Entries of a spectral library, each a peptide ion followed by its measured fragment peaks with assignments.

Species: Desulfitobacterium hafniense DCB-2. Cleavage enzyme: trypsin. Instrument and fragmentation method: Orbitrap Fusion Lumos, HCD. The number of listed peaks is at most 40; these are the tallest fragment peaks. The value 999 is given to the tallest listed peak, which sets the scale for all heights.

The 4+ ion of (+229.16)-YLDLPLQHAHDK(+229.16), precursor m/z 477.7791
110.073	108	imm(H)
181.110	39	HA-CO internal
183.151	100	LP-CO internal
209.106	95	HA internal
211.146	47	LP internal
220.122	31	?
221.106	34	?
230.173	188	tag ion
230.179	31	?
248.117	32	?
249.101	63	?
266.128	23	QH internal
314.689	60	y3++
331.222	21	?
339.206	68	PLQ internal
350.208	31	y4++
365.244	49	a1
376.281	202	y1
379.213	36	LQH internal
392.228	21	y8+++
393.239	177	b1
407.208	24	?
413.260	72	?
418.738	94	y5++
448.272	26	?
473.762	73	y6-H2O++
474.256	92	y6-NH3++
482.768	32	y6++
491.309	197	y2
506.324	149	b2
539.310	76	y7++
547.305	30	PLQHA internal
549.367	40	?
570.388	22	?
587.837	118	y8++
621.352	999	b3
628.369	282	y3
699.407	207	y4
734.438	96	b4
836.467	80	y5
Confidence: near certain, 99%

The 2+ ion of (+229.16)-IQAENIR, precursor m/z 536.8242
102.056	84	imm(E)
112.088	61	imm(R-NH3)
116.072	83	?
158.094	211	y1-NH3
175.121	848	y1
178.251	116	?
188.161	69	?
200.105	63	QA internal
200.141	113	?
230.172	999	tag ion
244.095	67	EN internal
271.179	129	y2-NH3
288.206	106	y2
294.148	57	?
315.133	79	AEN internal
315.262	265	a1
343.258	342	b1
376.279	75	?
385.223	175	y3-NH3
402.250	297	y3
426.165	59	?
463.312	86	?
471.317	466	b2
514.360	85	a3
542.355	432	b3
602.331	202	y5
643.403	165	a4
671.399	673	b4
712.379	75	y6-H2O
713.364	116	y6-NH3
730.390	493	y6
757.447	173	a5
785.442	883	b5
843.475	284	?
870.531	75	?
897.487	147	?
900.496	86	?
914.512	960	?
917.522	643	?
918.520	681	?
Confidence: near certain, 99%

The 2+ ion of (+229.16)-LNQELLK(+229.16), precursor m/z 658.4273
136.077	78	?
173.151	61	?
178.254	103	?
186.154	51	?
188.161	70	?
230.172	999	tag ion
243.111	87	NQ internal
315.262	202	a1
343.257	262	b1
372.154	55	NQE internal
376.279	420	y1
457.301	181	b2
474.329	47	?
475.348	59	?
489.364	221	y2
557.366	94	a3
574.417	49	?
585.361	170	b3
602.449	192	y3
626.371	132	?
649.913	140	prec-NH3++
686.409	142	a4
714.404	449	b4
731.493	122	y4
799.493	95	a5
827.489	304	b5
842.528	50	y5-NH3
859.552	81	y5
940.574	166	b6
956.570	51	y6-NH3
958.586	61	?
973.595	247	y6
1086.680	143	?
1140.698	49	?
1141.693	89	?
1143.702	65	?
1157.721	183	?
1158.718	483	?
1160.727	354	?
1161.725	366	?
Confidence: near certain, 99%

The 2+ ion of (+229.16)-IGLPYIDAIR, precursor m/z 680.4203
116.072	54	?
157.135	49	?
175.120	236	y1
178.248	83	?
178.255	212	?
196.171	76	?
209.167	54	?
213.198	54	?
230.172	544	tag ion
233.131	53	?
261.125	63	?
315.262	104	a1
322.252	189	?
324.239	46	?
340.282	54	?
343.258	88	b1
359.216	56	?
359.243	289	y3
376.280	59	?
400.279	147	b2
436.340	50	?
440.372	45	?
450.321	48	?
472.302	51	?
485.370	88	a3
489.239	79	PYID internal
513.365	278	b3
549.425	95	?
553.457	245	?
567.435	51	?
662.510	999	?
745.487	53	a5
773.483	160	b5
847.474	127	y7
1001.597	114	b7
1017.581	174	y9
1072.635	45	b8
1130.664	61	?
1201.703	197	?
1204.714	87	?
Confidence: near certain, 99%

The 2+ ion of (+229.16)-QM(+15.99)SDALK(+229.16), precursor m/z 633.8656
173.151	21	?
176.161	24	?
178.252	23	?
188.161	26	?
230.172	312	tag ion
247.199	25	?
273.215	41	?
330.237	159	a1
358.232	135	b1
376.279	147	y1
441.270	32	b2-CH4SO
474.292	24	?
489.364	48	y2
559.340	129	?
560.402	174	y3
566.348	21	?
579.853	35	?
592.861	21	?
593.354	30	?
601.867	999	prec-CH4SO++
626.354	66	?
643.331	182	b4-CH4SO
675.430	89	y4
707.330	30	b4
714.368	82	b5-CH4SO
762.463	77	y5
770.432	36	?
827.453	65	b6-CH4SO
845.500	117	y6-CH4SO
973.560	56	?
1027.576	28	?
1030.585	24	?
1044.599	215	?
1045.597	228	?
1047.607	124	?
1048.605	163	?
1108.596	40	?
1109.595	48	?
1111.605	26	?
1112.604	37	?
Confidence: near certain, 99%